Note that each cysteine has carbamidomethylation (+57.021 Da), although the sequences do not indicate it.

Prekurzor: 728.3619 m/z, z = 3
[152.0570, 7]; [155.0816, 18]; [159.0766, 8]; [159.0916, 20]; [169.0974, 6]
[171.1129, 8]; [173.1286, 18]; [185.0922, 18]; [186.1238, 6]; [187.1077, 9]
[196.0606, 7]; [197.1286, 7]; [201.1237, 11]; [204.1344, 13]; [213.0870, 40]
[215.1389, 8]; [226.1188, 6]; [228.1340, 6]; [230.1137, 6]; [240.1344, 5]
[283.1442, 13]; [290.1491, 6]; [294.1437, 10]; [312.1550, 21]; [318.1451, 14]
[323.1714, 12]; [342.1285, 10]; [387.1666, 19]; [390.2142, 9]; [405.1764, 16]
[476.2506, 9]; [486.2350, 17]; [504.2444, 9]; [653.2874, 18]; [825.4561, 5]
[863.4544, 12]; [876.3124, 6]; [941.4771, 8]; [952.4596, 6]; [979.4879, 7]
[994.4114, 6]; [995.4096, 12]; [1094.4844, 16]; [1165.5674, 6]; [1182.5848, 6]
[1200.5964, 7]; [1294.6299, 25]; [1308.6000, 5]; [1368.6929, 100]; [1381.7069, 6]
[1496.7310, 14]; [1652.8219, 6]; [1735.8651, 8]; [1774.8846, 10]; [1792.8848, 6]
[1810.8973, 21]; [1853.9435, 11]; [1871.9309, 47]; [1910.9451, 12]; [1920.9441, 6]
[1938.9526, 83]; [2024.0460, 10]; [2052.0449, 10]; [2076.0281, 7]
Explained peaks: 159.0916 imm. W, 185.0922 a2, 186.1238 y2-H2O, 187.1077 y2-NH3, 204.1344 y2, 213.0870 b2, 240.1344 int. PAA, 294.1437 b3-H2O, 312.1550 b3, 318.1451 int. PGY, 390.2142 y3, 405.1764 int. PGYS, 504.2444 int. PGYSV, 863.4544 y8, 1182.5848 y11-H2O, 1200.5964 y11, 1368.6929 y13, 1774.8846 y17, 1871.9309 y18
Matches:
* DPVPGYSVPAAEHSTITAWGK | good, 90%
PTMs: none
Explained intensity: 42%
Cleavages seen: 8 of 20
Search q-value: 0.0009
From protein: Nicotinamide phosphoribosyltransferase (Nampt, Q99KQ4)
Protein positions: 235-255
Protein's organism: Mus musculus
Residues the ladder does not order: D1-P2, G5-V8, P9-A10, A11-H13, S14-A18, G20-K21

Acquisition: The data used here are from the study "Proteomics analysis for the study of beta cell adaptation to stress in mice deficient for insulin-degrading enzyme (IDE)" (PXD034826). The sample analysed here came from Mus musculus. The study asks how deficiency of insulin-degrading enzyme (IDE) affects protein homeostasis and the unfolded protein response in pancreatic beta cells. Islets from three IDE knockout and three wild-type non-obese diabetic (NOD) mice were compared by label-free proteomics, each sample injected three times. Peptides were generated by digestion with trypsin. Which instrument? timsTOF. Charge deconvolution was applied to those fragments whose charge was readable.